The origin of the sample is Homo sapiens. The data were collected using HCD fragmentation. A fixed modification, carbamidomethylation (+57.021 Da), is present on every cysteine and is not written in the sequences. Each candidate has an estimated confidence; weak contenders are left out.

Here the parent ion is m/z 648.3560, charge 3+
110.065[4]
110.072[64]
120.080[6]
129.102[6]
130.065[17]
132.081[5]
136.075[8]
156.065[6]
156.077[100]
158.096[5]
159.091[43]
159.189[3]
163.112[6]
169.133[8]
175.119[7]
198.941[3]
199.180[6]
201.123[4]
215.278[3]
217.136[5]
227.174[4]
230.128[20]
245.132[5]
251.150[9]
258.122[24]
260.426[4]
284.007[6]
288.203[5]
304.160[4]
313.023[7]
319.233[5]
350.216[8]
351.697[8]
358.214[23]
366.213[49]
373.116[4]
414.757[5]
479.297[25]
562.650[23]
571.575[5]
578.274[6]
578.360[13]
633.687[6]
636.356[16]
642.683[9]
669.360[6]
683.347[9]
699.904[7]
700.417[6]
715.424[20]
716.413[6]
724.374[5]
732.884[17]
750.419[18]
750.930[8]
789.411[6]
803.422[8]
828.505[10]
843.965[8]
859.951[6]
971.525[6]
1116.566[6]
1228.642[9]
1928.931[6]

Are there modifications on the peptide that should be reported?
None to report.

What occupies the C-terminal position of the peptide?
Histidine (H)

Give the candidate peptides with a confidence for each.
- WAWTKDDVILHVLPLH (confident, 99%)

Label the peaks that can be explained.
156.077: y1
366.213: y3
479.297: y4
578.360: y5
715.424: y6
358.214: y6++
828.505: y7
414.757: y7++
699.904: y12++
562.650: y14+++
258.122: b2
1228.642: b10
683.347: b11++
732.884: b12++
251.150: y2-H2O
724.374: b12-NH3++
230.128: a2
642.683: precursor-NH3+++
199.180: internal IL-CO
227.174: internal IL
350.216: internal LHV
110.072: H immonium
159.091: W immonium